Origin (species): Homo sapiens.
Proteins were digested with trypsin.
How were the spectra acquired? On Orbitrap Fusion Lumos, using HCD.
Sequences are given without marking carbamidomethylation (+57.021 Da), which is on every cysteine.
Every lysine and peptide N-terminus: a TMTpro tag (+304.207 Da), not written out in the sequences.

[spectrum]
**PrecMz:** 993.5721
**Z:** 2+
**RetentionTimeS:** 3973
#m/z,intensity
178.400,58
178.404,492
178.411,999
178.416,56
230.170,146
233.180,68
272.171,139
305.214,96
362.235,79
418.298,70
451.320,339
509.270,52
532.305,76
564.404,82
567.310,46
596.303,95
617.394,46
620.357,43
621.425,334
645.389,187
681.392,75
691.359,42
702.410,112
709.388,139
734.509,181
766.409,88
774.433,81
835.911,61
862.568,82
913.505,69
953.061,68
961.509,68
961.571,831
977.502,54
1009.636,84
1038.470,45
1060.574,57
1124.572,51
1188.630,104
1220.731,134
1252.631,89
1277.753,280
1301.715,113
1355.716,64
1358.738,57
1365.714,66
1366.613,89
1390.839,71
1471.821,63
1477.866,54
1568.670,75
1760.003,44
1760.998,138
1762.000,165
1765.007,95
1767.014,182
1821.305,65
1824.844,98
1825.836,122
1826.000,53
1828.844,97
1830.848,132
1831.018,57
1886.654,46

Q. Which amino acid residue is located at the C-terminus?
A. Lysine, written K.

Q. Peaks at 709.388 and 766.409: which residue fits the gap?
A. A residue mass of 57.021, that of glycine (G), matches the observed gap of 57.021.

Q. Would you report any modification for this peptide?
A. Yes, this peptide carries oxidation on M2.

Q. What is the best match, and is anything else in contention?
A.
1. GM[Oxidation]SIGPNFQLGLK (confidence 99%)

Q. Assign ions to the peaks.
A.
305.214,whole tag
362.235,b(1)+
451.320,y(1)+
509.270,b(2)+
532.305,b(3)-CH4SO+
564.404,y(2)+
596.303,b(3)+
621.425,y(3)+
645.389,b(4)-CH4SO+
681.392,a(4)+
702.410,b(5)-CH4SO+
709.388,b(4)+
734.509,y(4)+
766.409,b(5)+
862.568,y(5)+
913.505,b(7)-CH4SO+
961.571,precursor-CH4SO++
977.502,b(7)+
1009.636,y(6)+
1060.574,b(8)-CH4SO+
1124.572,b(8)+
1188.630,b(9)-CH4SO+
1220.731,y(8)+
1252.631,b(9)+
1277.753,y(9)+
1301.715,b(10)-CH4SO+
1358.738,b(11)-CH4SO+
1365.714,b(10)+
1390.839,y(10)+
1471.821,b(12)-CH4SO+
1477.866,y(11)+

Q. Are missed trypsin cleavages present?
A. None present.